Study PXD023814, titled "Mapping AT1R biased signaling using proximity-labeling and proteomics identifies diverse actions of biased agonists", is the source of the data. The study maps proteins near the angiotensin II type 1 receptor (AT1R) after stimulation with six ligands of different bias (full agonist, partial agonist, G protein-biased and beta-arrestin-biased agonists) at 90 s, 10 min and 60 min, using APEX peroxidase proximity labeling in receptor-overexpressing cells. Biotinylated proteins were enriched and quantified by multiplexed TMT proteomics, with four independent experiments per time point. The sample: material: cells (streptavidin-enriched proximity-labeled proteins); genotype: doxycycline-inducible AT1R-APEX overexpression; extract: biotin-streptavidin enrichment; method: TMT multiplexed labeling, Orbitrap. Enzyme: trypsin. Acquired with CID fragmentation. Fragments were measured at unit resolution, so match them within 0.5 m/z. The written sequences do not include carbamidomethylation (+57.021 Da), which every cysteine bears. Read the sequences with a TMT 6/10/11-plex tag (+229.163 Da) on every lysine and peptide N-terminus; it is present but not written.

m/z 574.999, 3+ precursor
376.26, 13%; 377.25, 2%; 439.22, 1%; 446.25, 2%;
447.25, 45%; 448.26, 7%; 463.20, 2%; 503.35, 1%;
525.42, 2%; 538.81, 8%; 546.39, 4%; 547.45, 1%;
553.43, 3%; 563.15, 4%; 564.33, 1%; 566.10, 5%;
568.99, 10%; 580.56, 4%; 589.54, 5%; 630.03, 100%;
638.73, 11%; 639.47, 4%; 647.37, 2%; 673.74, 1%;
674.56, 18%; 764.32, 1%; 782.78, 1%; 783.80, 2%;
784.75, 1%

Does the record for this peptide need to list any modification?
No, there is none to report.

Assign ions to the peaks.
| m/z | ion |
|---|---|
| 376.26 | y1 +K |
| 447.25 | y2 +A |
| 546.39 | y3 +V |
| 538.81 | b8++ |
| 638.73 | b10++ +TV |
| 674.56 | b11++ +A |
| 630.03 | b10-H2O++ |
| 568.99 | p-H2O+++ |
| 377.25 | y1 M+1 |
| 448.26 | y2 M+1 |
| 547.45 | y3 M+1 |

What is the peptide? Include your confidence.
GENSFLQATVAK 0.99